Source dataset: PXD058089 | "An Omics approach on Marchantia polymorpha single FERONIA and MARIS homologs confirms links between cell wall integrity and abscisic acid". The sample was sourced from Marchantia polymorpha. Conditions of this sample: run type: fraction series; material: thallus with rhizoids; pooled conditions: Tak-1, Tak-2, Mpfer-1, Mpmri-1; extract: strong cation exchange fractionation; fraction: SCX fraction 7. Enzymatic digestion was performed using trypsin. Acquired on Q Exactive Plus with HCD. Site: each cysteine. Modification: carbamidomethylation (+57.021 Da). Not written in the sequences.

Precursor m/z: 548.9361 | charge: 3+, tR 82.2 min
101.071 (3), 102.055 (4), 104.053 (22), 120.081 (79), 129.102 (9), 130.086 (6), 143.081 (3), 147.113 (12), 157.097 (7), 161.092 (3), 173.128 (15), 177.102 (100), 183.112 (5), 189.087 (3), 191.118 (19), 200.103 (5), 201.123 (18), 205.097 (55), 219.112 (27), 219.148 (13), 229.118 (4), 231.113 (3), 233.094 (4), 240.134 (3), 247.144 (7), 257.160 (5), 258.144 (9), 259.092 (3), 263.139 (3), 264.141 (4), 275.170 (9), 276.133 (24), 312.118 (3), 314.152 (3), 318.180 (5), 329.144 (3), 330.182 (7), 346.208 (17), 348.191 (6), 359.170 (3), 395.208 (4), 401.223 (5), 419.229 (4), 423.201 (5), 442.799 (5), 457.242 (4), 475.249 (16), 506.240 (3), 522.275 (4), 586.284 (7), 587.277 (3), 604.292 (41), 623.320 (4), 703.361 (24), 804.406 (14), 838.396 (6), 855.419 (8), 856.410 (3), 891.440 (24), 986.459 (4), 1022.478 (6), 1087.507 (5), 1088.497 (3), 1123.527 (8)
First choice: GFAFVTMSTVEEAQK (near certain, 99%)
Modified residues: none; Matched intensity: 89%; Bond coverage: 13 of 14; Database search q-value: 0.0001; Taxon: Marchantia polymorpha
Fragment annotation:
- a2, 177.102
- imm(F), 120.081
- b2, 205.097
- y5, 604.292
- internal-FA, 219.112
- b3, 276.133
- y6, 703.361
- y8, 891.440
- imm(M), 104.053
- internal-FA-CO, 191.118
- internal-VT, 201.123
- y3, 346.208
- y4, 475.249
- internal-VT-CO, 173.128
- y7, 804.406
- internal-FV-CO, 219.148
- y1, 147.113
- y1-H2O, 129.102
- y2, 275.170
- y2-NH3, 258.144
- y10, 1123.527
- y5-H2O, 586.284
- internal-FV, 247.144
- internal-FVT-H2O, 330.182
- y9, 1022.478
- internal-FVT, 348.191
- y1-NH3, 130.086
- y2-H2O, 257.160
- internal-AFV, 318.180
- internal-VT-H2O, 183.112
- internal-AQ, 200.103
- b4, 423.201
- internal-TM, 233.094
- a4, 395.208
- internal-VE, 229.118
- internal-AFVT, 419.229
- y4-H2O, 457.242
- b6, 623.320
- b5, 522.275
- imm(E), 102.055
- internal-EE, 259.092
- imm(Q), 101.071
- internal-ST, 189.087
- internal-ST-CO, 161.092
- internal-EAQ, 329.144